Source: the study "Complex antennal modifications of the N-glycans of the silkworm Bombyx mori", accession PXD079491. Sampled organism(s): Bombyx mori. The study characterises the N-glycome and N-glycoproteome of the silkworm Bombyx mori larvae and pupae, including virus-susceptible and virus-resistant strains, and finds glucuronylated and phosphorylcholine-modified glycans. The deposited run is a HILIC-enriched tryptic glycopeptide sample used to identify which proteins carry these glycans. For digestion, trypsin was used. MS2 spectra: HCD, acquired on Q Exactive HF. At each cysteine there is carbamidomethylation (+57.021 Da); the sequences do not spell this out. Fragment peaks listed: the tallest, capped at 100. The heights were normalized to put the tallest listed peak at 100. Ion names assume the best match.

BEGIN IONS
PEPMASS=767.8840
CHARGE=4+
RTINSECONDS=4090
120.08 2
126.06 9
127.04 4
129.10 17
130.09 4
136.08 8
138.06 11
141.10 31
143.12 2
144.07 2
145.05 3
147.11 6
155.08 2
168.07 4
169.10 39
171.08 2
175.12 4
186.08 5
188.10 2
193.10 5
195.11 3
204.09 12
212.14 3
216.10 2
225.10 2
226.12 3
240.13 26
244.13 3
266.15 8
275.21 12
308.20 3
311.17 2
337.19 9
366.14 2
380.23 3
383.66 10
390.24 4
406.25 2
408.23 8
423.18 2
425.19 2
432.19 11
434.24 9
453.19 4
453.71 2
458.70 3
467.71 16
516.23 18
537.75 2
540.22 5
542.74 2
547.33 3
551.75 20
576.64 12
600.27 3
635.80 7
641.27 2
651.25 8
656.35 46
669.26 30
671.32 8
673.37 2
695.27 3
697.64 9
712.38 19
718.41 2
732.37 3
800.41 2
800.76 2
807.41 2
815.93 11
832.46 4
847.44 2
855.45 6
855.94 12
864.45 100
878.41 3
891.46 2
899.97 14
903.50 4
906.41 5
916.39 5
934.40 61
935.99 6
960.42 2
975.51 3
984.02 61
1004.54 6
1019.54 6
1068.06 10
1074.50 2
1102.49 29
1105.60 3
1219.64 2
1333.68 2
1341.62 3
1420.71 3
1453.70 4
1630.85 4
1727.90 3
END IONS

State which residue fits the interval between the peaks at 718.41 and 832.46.
Here the gap is 114.05, a match for asparagine (N) with its residue mass of 114.04.

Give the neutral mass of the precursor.
3067.507 Da, found by subtracting 1.00728 from the m/z and multiplying the difference by 4.

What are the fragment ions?
129.10  y1-H2O+
130.09  y1-NH3+
141.10  PA-CO internal
147.11  y1+
169.10  PA internal
188.10  NT-CO internal
195.11  PP internal
216.10  NT internal
225.10  HS internal
240.13  APA internal
244.13  DK internal
266.15  PPA internal
275.21  y2+
308.20  PPL internal
311.17  APAA internal
337.19  PAPA internal
383.66  b7++
390.24  y3+
408.23  PAPAA internal
423.18  b8-H2O++
425.19  a4+
432.19  b8++
434.24  PPAPA internal
453.19  b4+
458.70  b9-H2O++
467.71  b9++
516.23  b10++
540.22  b5+
542.74  b11-H2O++
547.33  PAAPPL internal
551.75  b11++
576.64  y16+++
600.27  b12++
635.80  b13++
641.27  a6+
651.25  b6-H2O+
656.35  y19+++
669.26  b6+
671.32  b14++
712.38  y21+++
718.41  y6+
800.76  y24+++
807.41  y15-NH3++
815.93  y15++
832.46  y7+
855.45  y16-H2O++
855.94  y16-NH3++
864.45  y16++
891.46  y17-NH3++
899.97  y17++
903.50  y8+
906.41  a9+
916.39  b9-H2O+
934.40  b9+
975.51  y19-NH3++
984.02  y19++
1004.54  y9+
1019.54  y20++
1068.06  y21++
1074.50  b22-H2O++
1102.49  b11+
1219.64  y11+
1333.68  y12+
1341.62  b14+
1420.71  y13+
1630.85  y15+
1727.90  y16+

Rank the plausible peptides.
SNNHSEPPAPAPAAPPLSNNTTANNTIDKK (99%)

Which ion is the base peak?
You are looking at y16++ at m/z 864.45, which corresponds to the last 16 residues (PPLSNNTTANNTIDKK), charge 2+.